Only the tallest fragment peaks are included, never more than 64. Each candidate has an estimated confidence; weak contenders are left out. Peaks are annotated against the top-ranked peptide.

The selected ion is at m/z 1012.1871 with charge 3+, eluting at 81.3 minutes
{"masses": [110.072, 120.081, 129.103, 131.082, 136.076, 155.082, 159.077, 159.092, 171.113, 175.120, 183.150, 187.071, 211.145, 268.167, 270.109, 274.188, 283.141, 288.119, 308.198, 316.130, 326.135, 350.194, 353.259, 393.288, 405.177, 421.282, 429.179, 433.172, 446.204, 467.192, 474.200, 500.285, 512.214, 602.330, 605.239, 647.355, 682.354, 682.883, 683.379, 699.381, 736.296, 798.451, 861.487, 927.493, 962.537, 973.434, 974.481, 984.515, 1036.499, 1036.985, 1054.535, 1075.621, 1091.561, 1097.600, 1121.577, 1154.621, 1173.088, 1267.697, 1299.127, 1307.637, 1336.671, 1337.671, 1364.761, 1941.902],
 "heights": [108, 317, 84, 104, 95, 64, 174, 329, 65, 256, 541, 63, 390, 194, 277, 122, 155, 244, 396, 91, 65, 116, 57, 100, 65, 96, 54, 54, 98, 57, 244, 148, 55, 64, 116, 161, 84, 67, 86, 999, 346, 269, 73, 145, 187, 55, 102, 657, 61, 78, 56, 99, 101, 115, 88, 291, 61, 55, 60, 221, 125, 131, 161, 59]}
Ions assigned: 110.072 = imm(H); 120.081 = imm(F); 136.076 = imm(Y); 159.092 = imm(W); 175.120 = y1; 183.150 = a2; 211.145 = b2; 268.167 = int. IPG; 270.109 = int. PGD; 274.188 = y2; 308.198 = b3; 393.288 = a4; 421.282 = b4; 433.172 = int. PGDY; 500.285 = y4; 647.355 = y5; 861.487 = y7; 962.537 = y8; 1075.621 = y9; 1091.561 = y18²⁺; 1173.088 = y19²⁺; 1299.127 = y22-NH3²⁺; 1307.637 = y22²⁺
First choice: LPPIPGDYPTLNDWENHLTTIFPEVR 90%
Elemental formula: C141H208N34O41
Matched intensity: 42%
Neutral mass: 3033.539 Da

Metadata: Proteins were subjected to digestion with trypsin. Fragmentation type: HCD.